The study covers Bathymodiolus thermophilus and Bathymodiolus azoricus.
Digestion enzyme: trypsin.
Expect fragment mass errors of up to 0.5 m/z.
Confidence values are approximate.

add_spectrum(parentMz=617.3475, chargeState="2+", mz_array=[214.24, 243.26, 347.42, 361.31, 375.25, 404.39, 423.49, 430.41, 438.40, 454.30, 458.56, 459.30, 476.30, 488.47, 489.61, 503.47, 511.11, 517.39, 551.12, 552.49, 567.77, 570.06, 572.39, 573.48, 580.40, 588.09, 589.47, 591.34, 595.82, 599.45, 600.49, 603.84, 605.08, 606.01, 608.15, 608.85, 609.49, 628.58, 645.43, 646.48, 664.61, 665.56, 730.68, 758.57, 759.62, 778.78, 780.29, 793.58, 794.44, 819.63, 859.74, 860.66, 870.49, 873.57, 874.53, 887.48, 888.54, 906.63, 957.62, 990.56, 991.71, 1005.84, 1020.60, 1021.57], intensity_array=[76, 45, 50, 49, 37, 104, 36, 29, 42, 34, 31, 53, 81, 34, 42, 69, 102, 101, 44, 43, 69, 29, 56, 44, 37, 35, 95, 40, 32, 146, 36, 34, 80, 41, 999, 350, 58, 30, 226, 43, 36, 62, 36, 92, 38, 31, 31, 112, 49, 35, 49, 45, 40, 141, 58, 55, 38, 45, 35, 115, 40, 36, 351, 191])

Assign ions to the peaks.
y3+ +SIK 347.42
y4+ +G 404.39
y5+ +L 517.39
y6+ +Q 645.43
y7+ +I 758.57
y8+ +D 873.57
y9+ +F 1020.60
y9++ 511.11
b2+ +VN 214.24
b3+ +F 361.31
b4+ +D 476.30
b5+ +I 589.47
b8+ +QLG 887.48
y2-NH3+ 243.26
b4-NH3+ 459.30
b5-NH3+ 572.39
b8-NH3+ 870.49
b9-NH3+ 957.62
parent-H2O++ 608.15
y6+ isotope 646.48
y7+ isotope 759.62
y8+ isotope 874.53
b8+ isotope 888.54
y9+ isotope 1021.57

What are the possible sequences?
{"VNFDIQLGSIK": "99%"}

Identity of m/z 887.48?
The ion b8+ gives the peak at m/z 887.48; it corresponds to the first 8 residues (VNFDIQLG), charge 1+.

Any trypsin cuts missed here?
Zero missed sites.

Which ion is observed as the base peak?
At m/z 608.15 the ion is parent-H2O++, which denotes the whole peptide after loss of water.

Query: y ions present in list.
y3, y4, y5, y6, y7, y8 and y9.